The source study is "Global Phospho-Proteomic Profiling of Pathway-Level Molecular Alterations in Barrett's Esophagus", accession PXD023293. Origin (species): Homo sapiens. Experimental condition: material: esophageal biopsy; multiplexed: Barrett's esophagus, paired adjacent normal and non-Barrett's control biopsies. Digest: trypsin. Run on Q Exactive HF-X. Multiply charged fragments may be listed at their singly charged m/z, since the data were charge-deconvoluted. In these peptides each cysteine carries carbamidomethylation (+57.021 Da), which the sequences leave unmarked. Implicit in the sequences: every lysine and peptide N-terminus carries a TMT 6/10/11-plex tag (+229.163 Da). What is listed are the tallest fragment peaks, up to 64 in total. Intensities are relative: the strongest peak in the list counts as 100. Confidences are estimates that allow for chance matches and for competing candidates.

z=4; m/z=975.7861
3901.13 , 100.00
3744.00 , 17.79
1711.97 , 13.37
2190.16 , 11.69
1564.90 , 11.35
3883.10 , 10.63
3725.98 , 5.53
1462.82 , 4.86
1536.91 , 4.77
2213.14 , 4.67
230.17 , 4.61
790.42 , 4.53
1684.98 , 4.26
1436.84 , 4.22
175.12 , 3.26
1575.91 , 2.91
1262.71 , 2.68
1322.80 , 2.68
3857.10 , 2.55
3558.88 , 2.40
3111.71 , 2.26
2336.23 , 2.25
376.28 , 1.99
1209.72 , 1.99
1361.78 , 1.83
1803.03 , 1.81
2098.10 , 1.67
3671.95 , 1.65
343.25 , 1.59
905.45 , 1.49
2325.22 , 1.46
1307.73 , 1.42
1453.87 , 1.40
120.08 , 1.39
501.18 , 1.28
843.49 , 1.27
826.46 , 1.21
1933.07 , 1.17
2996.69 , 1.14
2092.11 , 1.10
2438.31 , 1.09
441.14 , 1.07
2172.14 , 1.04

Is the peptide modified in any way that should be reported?
No, nothing to report.

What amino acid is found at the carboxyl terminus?
R = arginine.

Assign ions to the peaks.
mz,ion
175.12,y1 +R
790.42,y7
905.45,y8 +D
1262.71,y9 +K
1361.78,y10 +V
1462.82,y11 +T
1575.91,y12 +L
1803.03,y14 +NL
2092.11,y16 +CE
2336.23,y18 +FP
343.25,b1 +L
843.49,b5
1209.72,b9
1322.80,b10 +L
1436.84,b11 +N
1564.90,b12 +Q
1711.97,b13 +F
2098.10,b16 +PCE
2325.22,b18 +NL
2438.31,b19 +L
2172.14,y17-NH3
826.46,b5-NH3
1536.91,a12
501.18,PCEN internal
120.08,imm(F)
230.17,cleaved tag

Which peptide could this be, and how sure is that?
1) LSQERPGVLLNQFPCENLLTVKDCLASIAR (very high)

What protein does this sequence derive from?
Tubulin--tyrosine ligase-like protein 12 (TTLL12, Q14166), residues 347 to 376.

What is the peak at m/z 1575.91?
It is y12 at m/z 1575.91: the last 12 residues (LTVKDCLASIAR), charge 1+.

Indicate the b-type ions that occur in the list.
b1, b5, b9, b10, b11, b12, b13, b16, b18 and b19.

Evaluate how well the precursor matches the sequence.
m/z (calc) = 975.7865; error = -0.4 ppm.